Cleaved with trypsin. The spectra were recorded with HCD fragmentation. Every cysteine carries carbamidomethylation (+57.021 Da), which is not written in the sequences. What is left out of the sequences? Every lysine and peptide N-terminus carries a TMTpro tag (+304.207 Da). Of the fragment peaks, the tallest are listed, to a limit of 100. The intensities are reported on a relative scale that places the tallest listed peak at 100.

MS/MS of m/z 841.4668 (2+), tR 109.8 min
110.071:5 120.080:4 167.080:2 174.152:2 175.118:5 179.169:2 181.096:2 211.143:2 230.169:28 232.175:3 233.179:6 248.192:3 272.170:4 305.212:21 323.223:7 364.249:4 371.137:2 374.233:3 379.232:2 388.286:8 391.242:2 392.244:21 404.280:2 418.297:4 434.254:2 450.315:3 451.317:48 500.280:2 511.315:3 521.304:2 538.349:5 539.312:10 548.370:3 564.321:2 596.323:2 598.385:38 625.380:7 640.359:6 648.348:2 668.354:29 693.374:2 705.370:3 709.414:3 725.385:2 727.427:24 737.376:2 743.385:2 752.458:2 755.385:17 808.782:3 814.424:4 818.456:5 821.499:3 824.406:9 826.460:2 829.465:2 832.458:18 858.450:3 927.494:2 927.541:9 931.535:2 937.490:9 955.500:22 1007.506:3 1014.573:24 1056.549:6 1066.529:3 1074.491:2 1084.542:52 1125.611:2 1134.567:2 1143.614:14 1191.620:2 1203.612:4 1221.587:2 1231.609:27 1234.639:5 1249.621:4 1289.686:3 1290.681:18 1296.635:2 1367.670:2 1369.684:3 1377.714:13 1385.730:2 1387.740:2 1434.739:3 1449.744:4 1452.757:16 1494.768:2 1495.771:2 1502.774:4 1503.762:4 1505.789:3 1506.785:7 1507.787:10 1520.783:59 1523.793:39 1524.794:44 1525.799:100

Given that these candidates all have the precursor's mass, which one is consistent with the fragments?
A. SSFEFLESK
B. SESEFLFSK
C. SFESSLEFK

SFESSLEFK, choice C. b and y ion matches: 7 for A, 6 for B and 14 for C.

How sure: 0.99
Assignments: y1 = 451.317 | y2 = 598.385 | y3 = 727.427 | y5 = 927.541 | y6 = 1014.573 | y7 = 1143.614 | y8 = 1290.681 | b1 = 392.244 | b2 = 539.312 | b3 = 668.354 | b4 = 755.385 | b6 = 955.500 | b7 = 1084.542 | b8 = 1231.609 | y3-H2O = 709.414 | y7-H2O = 1125.611 | b2-H2O = 521.304 | b4-H2O = 737.376 | b5-H2O = 824.406 | b6-H2O = 937.490 | b7-H2O = 1066.529 | a1 = 364.249 | a2 = 511.315 | a3 = 640.359 | a7 = 1056.549 | a8 = 1203.612 | prec-H2O^2+ = 832.458 | imm. F = 120.080 | tag ion = 305.212